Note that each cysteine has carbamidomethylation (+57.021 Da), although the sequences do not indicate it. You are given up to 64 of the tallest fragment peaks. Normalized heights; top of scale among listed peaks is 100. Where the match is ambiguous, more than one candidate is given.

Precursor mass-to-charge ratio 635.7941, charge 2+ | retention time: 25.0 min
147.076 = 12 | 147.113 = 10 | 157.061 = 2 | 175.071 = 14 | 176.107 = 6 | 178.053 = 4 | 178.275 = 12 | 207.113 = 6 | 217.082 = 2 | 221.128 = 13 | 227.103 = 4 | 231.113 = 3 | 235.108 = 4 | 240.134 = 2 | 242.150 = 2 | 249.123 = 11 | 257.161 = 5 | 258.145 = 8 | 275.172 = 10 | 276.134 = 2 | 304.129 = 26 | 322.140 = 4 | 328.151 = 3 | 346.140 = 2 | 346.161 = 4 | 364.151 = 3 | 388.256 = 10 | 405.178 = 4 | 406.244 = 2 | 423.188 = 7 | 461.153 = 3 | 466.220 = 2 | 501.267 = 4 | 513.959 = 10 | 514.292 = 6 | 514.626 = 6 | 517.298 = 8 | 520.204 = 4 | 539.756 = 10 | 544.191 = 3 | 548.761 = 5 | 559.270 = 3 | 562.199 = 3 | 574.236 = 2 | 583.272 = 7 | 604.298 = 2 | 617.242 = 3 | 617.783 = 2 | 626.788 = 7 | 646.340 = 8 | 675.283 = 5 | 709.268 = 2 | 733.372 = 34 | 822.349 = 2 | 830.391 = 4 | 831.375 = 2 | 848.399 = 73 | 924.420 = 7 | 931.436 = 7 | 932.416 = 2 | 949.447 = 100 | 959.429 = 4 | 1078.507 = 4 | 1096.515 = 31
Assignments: 147.076 [a2] | 147.113 [y1] | 157.061 [b2-18] | 175.071 [b2] | 207.113 [internal SF-28] | 217.082 [internal TD] | 221.128 [internal FT-28] | 231.113 [internal FT-18] | 235.108 [internal SF] | 242.150 [internal LQ] | 249.123 [internal FT] | 257.161 [y2-18] | 258.145 [y2-17] | 275.172 [y2] | 304.129 [b3-18] | 322.140 [b3] | 346.140 [internal FTD-18] | 364.151 [internal FTD] | 388.256 [y3] | 405.178 [b4-18] | 423.188 [b4] | 461.153 [internal DSEE] | 466.220 [y8-18^2+] | 517.298 [y4] | 520.204 [b5-18] | 539.756 [y9-18^2+] | 548.761 [y9^2+] | 583.272 [y10-18^2+] | 626.788 [precursor-18^2+] | 646.340 [y5] | 733.372 [y6] | 830.391 [y7-18] | 831.375 [y7-17] | 848.399 [y7] | 931.436 [y8-18] | 932.416 [y8-17] | 949.447 [y8] | 1078.507 [y9-18] | 1096.515 [y9]
Best match: SSFTDSEELQK
How sure: 0.99
Modified residues: none
Mass error: +0.9 ppm
Explained intensity: 82%
Backbone bonds with an ion: 9 of 10
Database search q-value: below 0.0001
Observed mass: 1269.574 Da

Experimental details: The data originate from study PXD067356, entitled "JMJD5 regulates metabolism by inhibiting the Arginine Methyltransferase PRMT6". Species in the dataset: Homo sapiens and Mus musculus. Conditions of this sample: genotype: JMJD5 wild type. Protein digestion was performed with trypsin. Instrument = Orbitrap Fusion Lumos; fragmentation = HCD.